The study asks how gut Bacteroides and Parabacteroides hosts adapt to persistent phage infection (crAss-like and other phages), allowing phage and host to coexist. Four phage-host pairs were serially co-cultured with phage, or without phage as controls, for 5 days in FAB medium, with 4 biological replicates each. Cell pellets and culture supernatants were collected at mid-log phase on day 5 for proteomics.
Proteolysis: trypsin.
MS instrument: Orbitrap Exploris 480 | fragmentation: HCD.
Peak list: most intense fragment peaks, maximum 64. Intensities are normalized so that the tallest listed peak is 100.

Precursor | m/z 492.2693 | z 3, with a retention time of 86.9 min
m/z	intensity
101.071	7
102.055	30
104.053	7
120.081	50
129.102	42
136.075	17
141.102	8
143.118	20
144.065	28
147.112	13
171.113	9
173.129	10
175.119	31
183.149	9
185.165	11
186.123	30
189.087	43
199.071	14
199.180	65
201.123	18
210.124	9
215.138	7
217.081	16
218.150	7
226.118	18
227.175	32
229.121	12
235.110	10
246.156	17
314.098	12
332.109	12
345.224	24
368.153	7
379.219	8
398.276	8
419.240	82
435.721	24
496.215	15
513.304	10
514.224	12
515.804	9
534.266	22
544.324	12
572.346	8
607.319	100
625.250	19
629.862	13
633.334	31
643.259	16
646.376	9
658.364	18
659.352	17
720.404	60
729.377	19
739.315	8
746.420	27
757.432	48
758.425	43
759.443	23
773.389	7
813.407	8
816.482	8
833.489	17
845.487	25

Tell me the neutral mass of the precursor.
The neutral mass is 1473.786 Da, from (m/z − 1.00728) × 3.

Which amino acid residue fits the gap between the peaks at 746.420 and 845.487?
The difference is 99.067, which corresponds to valine (V), residue mass 99.068.

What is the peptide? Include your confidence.
DTDIGKVIVDPFR 0.99

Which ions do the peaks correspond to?
Imm-F = 120.081; y1 = 175.119; a2 = 189.087; b2-H2O = 199.071; y3++ = 210.124; b2 = 217.081; b3-H2O = 314.098; b3 = 332.109; internal IGKV = 398.276; y3 = 419.240; y9++ = 515.804; y4 = 534.266; y10++ = 572.346; y11++ = 629.862; y5 = 633.334; b7 = 729.377; y6 = 746.420; y7 = 845.487
Another precursor seems to contribute: EAANQELLDFVAR (3+), giving y2 = 246.156; y3 = 345.224; b5 = 514.224; y5 = 607.319; y6 = 720.404; y7 = 833.489